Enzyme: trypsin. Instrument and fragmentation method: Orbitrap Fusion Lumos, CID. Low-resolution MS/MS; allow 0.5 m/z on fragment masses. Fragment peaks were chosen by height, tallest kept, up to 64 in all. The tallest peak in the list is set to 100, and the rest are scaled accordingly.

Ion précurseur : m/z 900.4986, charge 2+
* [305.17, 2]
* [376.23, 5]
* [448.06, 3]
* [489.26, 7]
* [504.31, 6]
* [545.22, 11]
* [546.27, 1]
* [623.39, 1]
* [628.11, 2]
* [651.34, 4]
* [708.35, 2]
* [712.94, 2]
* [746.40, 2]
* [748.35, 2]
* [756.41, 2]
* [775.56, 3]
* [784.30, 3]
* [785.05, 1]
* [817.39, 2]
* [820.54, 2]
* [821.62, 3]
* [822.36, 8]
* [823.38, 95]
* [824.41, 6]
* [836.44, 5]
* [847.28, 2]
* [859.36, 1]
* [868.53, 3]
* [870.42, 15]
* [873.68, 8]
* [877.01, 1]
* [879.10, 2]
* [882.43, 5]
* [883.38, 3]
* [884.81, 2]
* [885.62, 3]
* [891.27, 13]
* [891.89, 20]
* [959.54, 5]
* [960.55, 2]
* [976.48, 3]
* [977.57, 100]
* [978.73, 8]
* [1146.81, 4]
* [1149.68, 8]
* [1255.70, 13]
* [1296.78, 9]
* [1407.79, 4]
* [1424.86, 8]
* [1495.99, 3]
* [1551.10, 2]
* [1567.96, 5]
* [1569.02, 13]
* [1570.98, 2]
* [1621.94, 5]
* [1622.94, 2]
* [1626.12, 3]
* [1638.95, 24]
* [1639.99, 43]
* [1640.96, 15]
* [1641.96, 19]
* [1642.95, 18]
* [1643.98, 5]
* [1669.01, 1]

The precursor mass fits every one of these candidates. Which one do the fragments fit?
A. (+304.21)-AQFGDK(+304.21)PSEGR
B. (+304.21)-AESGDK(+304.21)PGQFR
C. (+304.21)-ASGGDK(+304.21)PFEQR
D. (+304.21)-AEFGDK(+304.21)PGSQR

Option A.

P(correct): 99%
Identified fragments: 545.22 = y5+ | 977.57 = y6+ | 489.26 = y6++ | 1149.68 = y8+ | 1296.78 = y9+ | 1424.86 = y10+ | 376.23 = b1+ | 504.31 = b2+ | 651.34 = b3+ | 708.35 = b4+ | 823.38 = b5+ | 1255.70 = b6+ | 1569.02 = b9+ | 959.54 = y6-H2O+ | 1407.79 = y10-NH3+ | 623.39 = a3+ | 891.27 = p-H2O++ | 546.27 = y5+ isotope | 824.41 = b5+ isotope | 978.73 = y6+ isotope